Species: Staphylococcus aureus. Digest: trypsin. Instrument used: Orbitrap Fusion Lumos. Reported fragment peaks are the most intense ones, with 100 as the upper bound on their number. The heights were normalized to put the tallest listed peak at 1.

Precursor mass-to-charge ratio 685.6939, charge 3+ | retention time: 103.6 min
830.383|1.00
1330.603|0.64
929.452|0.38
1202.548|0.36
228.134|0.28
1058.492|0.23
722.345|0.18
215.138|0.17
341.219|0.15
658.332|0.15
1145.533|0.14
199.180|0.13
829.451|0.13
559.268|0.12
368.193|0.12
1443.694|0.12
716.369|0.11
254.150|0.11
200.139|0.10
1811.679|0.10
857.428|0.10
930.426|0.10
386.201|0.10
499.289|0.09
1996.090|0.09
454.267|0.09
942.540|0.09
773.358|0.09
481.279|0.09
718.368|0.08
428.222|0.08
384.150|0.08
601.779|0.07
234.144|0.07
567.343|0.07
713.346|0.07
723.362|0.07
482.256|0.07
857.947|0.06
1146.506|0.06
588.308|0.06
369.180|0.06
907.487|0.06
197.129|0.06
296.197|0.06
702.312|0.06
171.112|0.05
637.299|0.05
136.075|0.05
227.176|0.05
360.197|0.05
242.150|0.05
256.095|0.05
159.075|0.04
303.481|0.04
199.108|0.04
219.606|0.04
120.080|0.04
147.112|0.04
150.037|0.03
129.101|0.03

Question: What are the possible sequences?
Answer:
#1 GTINLILGAGSEVGDVMSGHK (high, 90%)

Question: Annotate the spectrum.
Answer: y1-H2O 129.101, y1 147.112, b2 159.075, int(LG) 171.112, int(TI-H2O) 197.129, int(LI-CO) 199.180, int(IN-CO) 200.139, int(TI) 215.138, int(LI) 227.176, int(IN) 228.134, int(LGA) 242.150, b3-H2O 254.150, int(INL) 341.219, b4-H2O 368.193, b4-NH3 369.180, b4 386.201, y4 428.222, b5-H2O 481.279, b5-NH3 482.256, b5 499.289, y5 559.268, y12^2 601.779, y13^2 637.299, y6 658.332, y15-H2O^2 713.346, y15^2 722.345, y7 773.358, y8 830.383, y9 929.452, y10 1058.492, y11 1145.533, y12 1202.548, y14 1330.603, y15 1443.694

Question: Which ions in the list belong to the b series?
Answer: b2, b4 and b5.

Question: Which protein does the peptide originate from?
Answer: Betaine-aldehyde dehydrogenase (betB, A0A898CNC5), residues 204 to 224; number of other genes with the same peptide: 4.

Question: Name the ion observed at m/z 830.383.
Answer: The peak at m/z 830.383 is assigned to y8, which represents the last 8 residues (GDVMSGHK), charge 1+.

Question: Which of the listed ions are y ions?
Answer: y1, y4, y5, y6, y7, y8, y9, y10, y11, y12, y13, y14 and y15.